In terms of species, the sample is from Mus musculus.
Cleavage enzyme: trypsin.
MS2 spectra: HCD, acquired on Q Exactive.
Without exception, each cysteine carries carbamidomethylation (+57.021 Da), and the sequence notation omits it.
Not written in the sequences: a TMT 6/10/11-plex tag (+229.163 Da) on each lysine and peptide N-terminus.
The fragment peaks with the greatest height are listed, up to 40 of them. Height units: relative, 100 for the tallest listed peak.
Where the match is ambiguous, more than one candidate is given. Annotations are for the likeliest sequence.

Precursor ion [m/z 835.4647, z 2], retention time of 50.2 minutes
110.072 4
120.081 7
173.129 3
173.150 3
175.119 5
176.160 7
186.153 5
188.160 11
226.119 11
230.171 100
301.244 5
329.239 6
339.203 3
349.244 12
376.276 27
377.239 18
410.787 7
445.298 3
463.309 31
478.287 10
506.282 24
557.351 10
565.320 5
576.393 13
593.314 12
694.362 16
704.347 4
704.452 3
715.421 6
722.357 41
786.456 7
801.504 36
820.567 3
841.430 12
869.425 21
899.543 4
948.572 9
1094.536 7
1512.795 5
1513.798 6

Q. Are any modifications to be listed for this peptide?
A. The answer is no.

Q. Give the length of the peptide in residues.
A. A total of 10 residues.

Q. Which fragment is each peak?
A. {"376.28": "y1", "463.31": "y2", "576.39": "y3", "704.45": "y4", "801.50": "y5", "948.57": "y6", "377.24": "b1", "506.28": "b2", "593.31": "b3", "722.36": "b4", "869.43": "b5", "1094.54": "b7", "445.30": "y2-18", "704.35": "b4-18", "349.24": "a1", "478.29": "a2", "565.32": "a3", "694.36": "a4", "841.43": "a5", "226.12": "internal-PQ", "339.20": "internal-PQI", "120.08": "imm. F", "230.17": "tag ion"}

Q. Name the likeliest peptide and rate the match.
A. FESEFPQISK, 0.99